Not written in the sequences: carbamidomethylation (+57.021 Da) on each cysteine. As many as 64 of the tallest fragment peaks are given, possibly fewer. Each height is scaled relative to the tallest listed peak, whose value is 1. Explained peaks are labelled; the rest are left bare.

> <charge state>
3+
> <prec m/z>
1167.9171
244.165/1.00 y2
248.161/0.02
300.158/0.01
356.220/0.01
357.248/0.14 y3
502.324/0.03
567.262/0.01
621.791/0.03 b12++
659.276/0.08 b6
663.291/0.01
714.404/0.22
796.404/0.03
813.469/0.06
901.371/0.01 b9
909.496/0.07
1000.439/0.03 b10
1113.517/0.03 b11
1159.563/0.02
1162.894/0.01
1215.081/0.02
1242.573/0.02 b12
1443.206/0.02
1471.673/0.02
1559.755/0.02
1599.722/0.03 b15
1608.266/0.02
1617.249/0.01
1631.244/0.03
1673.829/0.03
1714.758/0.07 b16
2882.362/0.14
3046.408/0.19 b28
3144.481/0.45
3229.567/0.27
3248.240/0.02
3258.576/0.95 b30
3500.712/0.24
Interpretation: TNDRGDAGNVIEVEEDTITLERGPTAEYVIPK (0.90)
PTMs: none
Precursor error: +0.7 ppm
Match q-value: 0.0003
Species: Nitrososphaera viennensis
Order not fixed by the main ion series: T1-D6, A7-N9, V13-E15, T17-Y28, P31-K32

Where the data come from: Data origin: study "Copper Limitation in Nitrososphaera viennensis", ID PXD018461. The sample material stems from Nitrososphaera viennensis EN76. Experimental condition: strain: EN76; material: cells; treatment: copper limitation (TETA chelator); time: 13 days; extract: TRIzol protein extract. For digestion, trypsin was used. Recorded on Q Exactive Plus. Note that fragments of known charge are reported as if singly charged.